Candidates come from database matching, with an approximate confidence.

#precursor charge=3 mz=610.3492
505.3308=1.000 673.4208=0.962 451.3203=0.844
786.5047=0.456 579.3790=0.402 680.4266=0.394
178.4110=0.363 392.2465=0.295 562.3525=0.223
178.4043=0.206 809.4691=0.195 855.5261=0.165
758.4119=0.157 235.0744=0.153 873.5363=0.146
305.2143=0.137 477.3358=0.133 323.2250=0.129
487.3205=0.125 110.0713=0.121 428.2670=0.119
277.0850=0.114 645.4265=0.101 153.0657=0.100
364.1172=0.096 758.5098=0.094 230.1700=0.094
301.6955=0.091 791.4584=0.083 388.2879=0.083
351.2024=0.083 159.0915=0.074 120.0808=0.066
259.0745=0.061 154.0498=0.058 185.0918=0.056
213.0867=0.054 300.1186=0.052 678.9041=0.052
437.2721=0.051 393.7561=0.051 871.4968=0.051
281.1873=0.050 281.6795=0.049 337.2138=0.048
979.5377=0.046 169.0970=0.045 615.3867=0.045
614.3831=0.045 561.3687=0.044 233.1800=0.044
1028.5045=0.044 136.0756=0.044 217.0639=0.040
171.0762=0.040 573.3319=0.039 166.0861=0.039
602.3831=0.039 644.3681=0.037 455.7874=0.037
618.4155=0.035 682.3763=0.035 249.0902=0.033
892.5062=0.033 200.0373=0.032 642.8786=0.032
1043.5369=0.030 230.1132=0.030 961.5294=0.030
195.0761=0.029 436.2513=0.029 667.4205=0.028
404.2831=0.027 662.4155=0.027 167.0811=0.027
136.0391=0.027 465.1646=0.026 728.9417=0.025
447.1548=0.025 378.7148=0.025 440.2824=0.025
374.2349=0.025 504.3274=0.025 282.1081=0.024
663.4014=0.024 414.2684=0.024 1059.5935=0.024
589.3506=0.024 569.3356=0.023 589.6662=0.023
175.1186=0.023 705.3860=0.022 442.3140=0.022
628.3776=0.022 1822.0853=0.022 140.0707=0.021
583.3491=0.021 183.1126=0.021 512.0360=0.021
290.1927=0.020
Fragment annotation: [(169.0970, "int(PA)"), (217.0639, "int(SM(+15.99)-H2O)"), (230.1132, "int(TQ)"), (235.0744, "int(SM(+15.99))"), (249.0902, "int(M(+15.99)E-CO)"), (259.0745, "int(M(+15.99)E-H2O)"), (277.0850, "int(M(+15.99)E)"), (281.6795, "y2-NH3++"), (290.1927, "y2++"), (305.2143, "whole tag"), (364.1172, "int(SM(+15.99)E)"), (392.2465, "b1"), (451.3203, "y1"), (465.1646, "int(SM(+15.99)ET)"), (477.3358, "a2"), (487.3205, "b2-H2O"), (505.3308, "b2"), (561.3687, "y2-H2O"), (562.3525, "y2-NH3"), (579.3790, "y2"), (602.3831, "b3"), (645.4265, "a4"), (662.4155, "y3-H2O"), (663.4014, "y3-NH3"), (673.4208, "b4"), (680.4266, "y3"), (758.5098, "a5"), (786.5047, "b5"), (791.4584, "y4-H2O"), (809.4691, "y4"), (855.5261, "b6-H2O"), (873.5363, "b6"), (892.5062, "y5-CH4SO"), (979.5377, "y6-CH4SO"), (1043.5369, "y6")]
Peptide call: (+304.21)-SIPALSM(+15.99)ETQK(+304.21)
Probability: 99%
Calculated mass: 1828.0261 Da | Share of listed intensity explained: 66% | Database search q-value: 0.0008 | From protein: Chromosome alignment-maintaining phosphoprotein 1 (CHAMP1, Q96JM3) | Species: Homo sapiens | Order taken from the database: none

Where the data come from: Taxon: Homo sapiens. The sample: strain: HCT116; material: cell lysate; extract: soluble fraction after 48-58 °C heat gradient; multiplexed treatments: water control, O-acetyl-ADP-ribose, ADP-ribose, nicotinamide, NAD, AMP (1 mM each). Proteolytic enzyme: trypsin. Spectra were acquired by HCD fragmentation; the instrument was Orbitrap Fusion Lumos.